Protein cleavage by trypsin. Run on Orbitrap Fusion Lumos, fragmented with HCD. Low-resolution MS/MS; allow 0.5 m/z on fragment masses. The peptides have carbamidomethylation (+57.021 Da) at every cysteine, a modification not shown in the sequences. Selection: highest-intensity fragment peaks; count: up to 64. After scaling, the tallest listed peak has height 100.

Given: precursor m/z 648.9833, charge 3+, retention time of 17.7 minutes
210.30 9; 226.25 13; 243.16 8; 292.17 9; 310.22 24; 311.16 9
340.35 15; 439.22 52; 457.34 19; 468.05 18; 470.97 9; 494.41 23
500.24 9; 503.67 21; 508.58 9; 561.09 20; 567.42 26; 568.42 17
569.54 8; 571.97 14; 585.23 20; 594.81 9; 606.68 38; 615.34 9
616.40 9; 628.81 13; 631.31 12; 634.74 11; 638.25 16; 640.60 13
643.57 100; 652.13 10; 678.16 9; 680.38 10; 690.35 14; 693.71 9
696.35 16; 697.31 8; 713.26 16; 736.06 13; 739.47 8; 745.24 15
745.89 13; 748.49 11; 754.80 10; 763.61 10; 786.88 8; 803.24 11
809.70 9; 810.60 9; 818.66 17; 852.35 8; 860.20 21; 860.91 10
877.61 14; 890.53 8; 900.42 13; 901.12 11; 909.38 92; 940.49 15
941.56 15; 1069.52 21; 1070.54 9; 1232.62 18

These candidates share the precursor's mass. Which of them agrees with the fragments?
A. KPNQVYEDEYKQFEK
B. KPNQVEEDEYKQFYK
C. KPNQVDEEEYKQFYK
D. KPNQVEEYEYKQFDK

Best fit: B

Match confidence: secure, 99%
Peak annotations: 310.22 = y2; 457.34 = y3; 585.23 = y4; 713.26 = y5; 503.67 = y7++; 561.09 = y8++; 739.47 = y11++; 909.38 = y14++; 606.68 = y14+++; 226.25 = b2; 340.35 = b3; 696.35 = b6; 940.49 = b8; 470.97 = b8++; 1069.52 = b9; 1232.62 = b10; 745.24 = b12++; 818.66 = b13++; 292.17 = y2-H2O; 736.06 = b12-H2O++; 439.22 = y3-H2O or y6++; 567.42 = b5 or y4-H2O; 697.31 = b6 M+1; 1070.54 = b9 M+1